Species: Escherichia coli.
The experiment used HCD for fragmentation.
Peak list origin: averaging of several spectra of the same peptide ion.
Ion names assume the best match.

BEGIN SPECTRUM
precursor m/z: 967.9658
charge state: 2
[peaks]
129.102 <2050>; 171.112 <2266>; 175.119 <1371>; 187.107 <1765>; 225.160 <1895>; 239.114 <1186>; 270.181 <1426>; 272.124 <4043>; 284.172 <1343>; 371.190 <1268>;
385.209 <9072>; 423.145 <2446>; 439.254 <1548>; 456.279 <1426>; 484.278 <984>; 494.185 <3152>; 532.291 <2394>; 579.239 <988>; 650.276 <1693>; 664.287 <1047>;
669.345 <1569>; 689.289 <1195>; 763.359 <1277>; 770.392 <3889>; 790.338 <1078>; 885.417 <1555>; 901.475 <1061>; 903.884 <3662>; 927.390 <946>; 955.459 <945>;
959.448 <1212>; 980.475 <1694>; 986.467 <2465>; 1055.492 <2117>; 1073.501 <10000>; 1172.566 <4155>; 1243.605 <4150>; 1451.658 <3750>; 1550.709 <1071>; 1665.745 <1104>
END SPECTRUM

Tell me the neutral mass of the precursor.
Subtract 1.00728 from the m/z and multiply the result by 2: 1933.917 Da.

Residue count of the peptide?
It has 17 residues.

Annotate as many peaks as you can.
y2 284.172
y4 532.291
y5 669.345
y6 770.392
y7 885.417
y8 986.467
y9 1073.501
y10 1172.566
y11 1243.605
y12 1451.658
y14 1665.745
b2 171.112
b3 270.181
b4 385.209
b5 484.278
b7 763.359
b14 1550.709
y1-H2O 129.102
y9-H2O 1055.492
a5 456.279
prec-NH3++ 959.448
internal VS 187.107
internal TH 239.114
internal GVD 272.124
internal GVDV 371.190
internal DVY[Nitro] 423.145
internal DVY[Nitro]A 494.185

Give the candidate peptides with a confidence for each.
LGVDVY[Nitro]AVSTDTHFTHK (99%)

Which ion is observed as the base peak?
Ion: y9. m/z: 1073.501. Corresponds to the last 9 residues (STDTHFTHK), charge 1+.

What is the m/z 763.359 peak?
m/z 763.359: b7, the first 7 residues (LGVDVYA), charge 1+.

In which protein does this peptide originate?
Alkyl hydroperoxide reductase C (ahpC, P0AE08), residues 64 to 80.